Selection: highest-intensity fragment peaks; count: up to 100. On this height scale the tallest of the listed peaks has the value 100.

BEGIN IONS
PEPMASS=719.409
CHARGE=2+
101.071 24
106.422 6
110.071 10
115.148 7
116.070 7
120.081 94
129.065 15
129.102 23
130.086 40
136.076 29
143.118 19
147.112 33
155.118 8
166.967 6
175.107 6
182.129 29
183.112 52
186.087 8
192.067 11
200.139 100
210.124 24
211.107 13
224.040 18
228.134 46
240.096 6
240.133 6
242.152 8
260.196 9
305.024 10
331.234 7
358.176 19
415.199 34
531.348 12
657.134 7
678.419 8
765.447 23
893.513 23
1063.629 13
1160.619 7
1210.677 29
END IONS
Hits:
- QVFGIQSFSLAIK | 99%
PTMs: none | Calculated mass: 1436.8028 Da | Backbone bonds with an ion: 9 of 12 | Species: Bacillus subtilis | Neutral mass: 1436.803 Da
Peaks accounted for: 200.139: a2, 120.081: immonium F, 228.134: b2, 130.086: y1-17, 415.199: b4-17, 147.112: y1, 1210.677: y11, 101.071: a1, 210.124: b2-18, 765.447: y7, 129.102: y1-18, 893.513: y8, 358.176: b3-17, 211.107: b2-17, 1063.629: y10, 531.348: y5, 260.196: y2, 678.419: y6, 242.152: int(IQ), 331.234: y3, 1160.619: b11-18

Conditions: Sample from Bacillus subtilis subsp. subtilis str. 168. The peptides result from digestion with trypsin. Tandem mass spectra were obtained on Q Exactive.